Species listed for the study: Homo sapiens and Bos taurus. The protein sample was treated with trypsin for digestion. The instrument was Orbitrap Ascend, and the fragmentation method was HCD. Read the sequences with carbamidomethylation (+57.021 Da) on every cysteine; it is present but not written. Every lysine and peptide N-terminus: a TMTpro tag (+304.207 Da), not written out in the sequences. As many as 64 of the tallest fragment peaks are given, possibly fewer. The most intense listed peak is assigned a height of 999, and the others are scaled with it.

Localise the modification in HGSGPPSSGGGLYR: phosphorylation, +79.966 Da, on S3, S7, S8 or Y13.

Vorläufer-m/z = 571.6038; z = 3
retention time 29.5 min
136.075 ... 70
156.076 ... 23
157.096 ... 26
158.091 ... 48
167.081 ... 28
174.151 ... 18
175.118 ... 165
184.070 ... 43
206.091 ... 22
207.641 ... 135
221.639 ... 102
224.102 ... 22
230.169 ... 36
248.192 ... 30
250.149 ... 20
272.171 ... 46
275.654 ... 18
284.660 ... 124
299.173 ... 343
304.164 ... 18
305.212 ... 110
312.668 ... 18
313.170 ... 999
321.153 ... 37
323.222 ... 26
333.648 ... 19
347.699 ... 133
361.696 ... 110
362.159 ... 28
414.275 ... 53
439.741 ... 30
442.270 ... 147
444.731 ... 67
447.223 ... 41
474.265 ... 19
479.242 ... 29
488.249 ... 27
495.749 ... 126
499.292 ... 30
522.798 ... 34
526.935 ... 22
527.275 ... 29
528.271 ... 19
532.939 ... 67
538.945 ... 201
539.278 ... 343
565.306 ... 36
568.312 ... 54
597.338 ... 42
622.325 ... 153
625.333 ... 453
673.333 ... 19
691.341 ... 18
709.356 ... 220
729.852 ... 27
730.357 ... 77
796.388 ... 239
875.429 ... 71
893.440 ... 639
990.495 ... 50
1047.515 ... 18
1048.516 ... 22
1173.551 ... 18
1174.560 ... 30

The site turns out to be S3: HGS(+79.97)GPPSSGGGLYR. A fit to y10++ at 495.749, y8+ at 796.388 and y9+ at 893.440 is obtained with S3 and not with S7. Judged by y7+ at 709.356, y8+ at 796.388 and y9+ at 893.440, the fit is to S3 and not to S8. Checked against y7+ at 709.356, y8+ at 796.388 and y9+ at 893.440: S3 fits, no fit for Y13.

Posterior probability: 0.99
Annotated peaks: [(175.12, "y1+"), (565.31, "y5+"), (622.33, "y6+"), (709.36, "y7+"), (796.39, "y8+"), (893.44, "y9+"), (447.22, "y9++"), (990.50, "y10+"), (495.75, "y10++"), (1047.52, "y11+"), (442.27, "b1+"), (221.64, "b1++"), (499.29, "b2+"), (250.15, "b2++"), (333.65, "b3++"), (362.16, "b4++"), (158.09, "y1-NH3+"), (321.15, "y2-NH3+"), (691.34, "y7-H2O+"), (875.43, "y9-H2O+"), (1173.55, "y13-H3PO4+"), (568.31, "b3-H3PO4+"), (284.66, "b3-H3PO4++"), (625.33, "b4-H3PO4+"), (313.17, "b4-H3PO4++"), (361.70, "b5-H3PO4++"), (414.28, "a1+"), (538.95, "p-H3PO4+++"), (136.08, "imm(Y)"), (305.21, "cleaved tag"), (539.28, "p-H3PO4+++ M+1"), (1048.52, "y11+ M+1")]